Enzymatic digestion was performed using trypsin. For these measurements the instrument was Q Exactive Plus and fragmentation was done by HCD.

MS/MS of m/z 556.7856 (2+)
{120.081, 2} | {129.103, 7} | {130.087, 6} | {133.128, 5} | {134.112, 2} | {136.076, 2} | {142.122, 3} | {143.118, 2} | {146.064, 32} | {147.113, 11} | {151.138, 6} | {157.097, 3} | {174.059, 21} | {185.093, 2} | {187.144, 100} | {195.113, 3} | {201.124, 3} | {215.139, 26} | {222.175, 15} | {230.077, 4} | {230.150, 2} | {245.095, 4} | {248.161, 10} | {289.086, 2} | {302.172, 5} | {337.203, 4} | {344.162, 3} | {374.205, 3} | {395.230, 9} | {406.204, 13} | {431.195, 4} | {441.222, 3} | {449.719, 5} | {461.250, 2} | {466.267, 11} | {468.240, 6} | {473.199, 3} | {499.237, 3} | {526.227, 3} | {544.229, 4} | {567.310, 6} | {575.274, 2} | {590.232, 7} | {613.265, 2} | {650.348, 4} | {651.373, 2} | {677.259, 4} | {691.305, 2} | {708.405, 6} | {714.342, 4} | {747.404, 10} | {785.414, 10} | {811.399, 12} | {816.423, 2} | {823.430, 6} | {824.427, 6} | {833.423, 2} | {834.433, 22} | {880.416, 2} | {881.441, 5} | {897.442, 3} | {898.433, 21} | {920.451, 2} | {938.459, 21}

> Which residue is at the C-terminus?
Lysine, written K.

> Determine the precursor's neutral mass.
1111.557 Da, found by subtracting 1.00728 from the m/z and multiplying the difference by 2.

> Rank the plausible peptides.
TISPM(ox)VMDAK(+4)
ID confidence: 0.99
Competing matches: -

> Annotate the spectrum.
151.138: y1, 222.175: y2, 337.203: y3, 468.240: y4, 567.310: y5, 714.342: y6, 811.399: y7, 406.204: y7(2+), 898.433: y8, 449.719: y8(2+), 215.139: b2, 302.172: b3, 133.128: y1-18, 134.112: y1-17, 650.348: y6-64, 747.404: y7-64, 374.205: y7-64(2+), 834.433: y8-64, 880.416: y8-18, 187.144: a2, 157.097: int. SP-28, 185.093: int. SP, 201.124: int. IS, 245.095: int. PM(ox), 344.162: int. PM(ox)V, 431.195: int. SPM(ox)V, 590.232: int. PM(ox)VMD

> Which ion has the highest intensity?
Peak m/z 187.144 -> a2: the first 2 residues (TI), charge 1+, minus CO.

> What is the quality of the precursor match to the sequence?
Calc. m/z 556.7850, error +1.0 ppm.

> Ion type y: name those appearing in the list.
y1, y2, y3, y4, y5, y6, y7 and y8.

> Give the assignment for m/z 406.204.
The annotation at m/z 406.204 is y7(2+), which stands for the last 7 residues (PMVMDAK), charge 2+.